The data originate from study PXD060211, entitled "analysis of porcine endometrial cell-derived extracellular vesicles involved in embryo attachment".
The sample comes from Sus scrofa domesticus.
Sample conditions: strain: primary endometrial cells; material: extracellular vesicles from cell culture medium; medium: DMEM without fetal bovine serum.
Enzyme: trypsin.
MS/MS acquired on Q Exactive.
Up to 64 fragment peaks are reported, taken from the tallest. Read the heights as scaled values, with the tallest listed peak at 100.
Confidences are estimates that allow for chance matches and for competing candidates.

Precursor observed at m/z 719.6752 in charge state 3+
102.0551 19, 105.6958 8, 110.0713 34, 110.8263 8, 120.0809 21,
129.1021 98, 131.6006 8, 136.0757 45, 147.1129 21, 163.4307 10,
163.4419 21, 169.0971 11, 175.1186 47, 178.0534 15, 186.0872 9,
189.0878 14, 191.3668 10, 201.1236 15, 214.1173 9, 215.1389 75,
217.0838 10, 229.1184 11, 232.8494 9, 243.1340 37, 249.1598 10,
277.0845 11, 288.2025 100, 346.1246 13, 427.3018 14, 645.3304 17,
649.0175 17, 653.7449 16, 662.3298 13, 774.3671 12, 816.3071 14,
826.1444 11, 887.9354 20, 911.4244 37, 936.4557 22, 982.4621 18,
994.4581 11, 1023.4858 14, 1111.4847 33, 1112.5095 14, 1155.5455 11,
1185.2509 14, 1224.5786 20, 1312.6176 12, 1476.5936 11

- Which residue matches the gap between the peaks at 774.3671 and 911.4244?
  The spacing comes out at 137.0573. That corresponds to histidine (H), residue mass 137.0589.

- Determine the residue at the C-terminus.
  Arginine, written R.

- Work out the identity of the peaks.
  y1 +R (175.12), y2 +I (288.20), y6 (645.33), y7 +E (774.37), y8 +H (911.42), y9 +A (982.46), y10 +E (1111.48), y11 +L (1224.58), y12^2 +V (662.33), b2 +LE (243.13), a2 (215.14), int(ESE) (346.12), imm(E) (102.06), imm(H) (110.07)

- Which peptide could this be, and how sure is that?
  LESEEM[Oxidation]VVLEAHEGQGDIR 99%

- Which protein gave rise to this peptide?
  Complement C3 (C3, P01025), residues 36 to 54 (not unique: other genes encoding it, 2).

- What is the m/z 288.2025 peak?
  m/z 288.2025 is due to y2, that is, the last 2 residues (IR), charge 1+.

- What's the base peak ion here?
  The peak at m/z 288.2025 is y2: the last 2 residues (IR), charge 1+.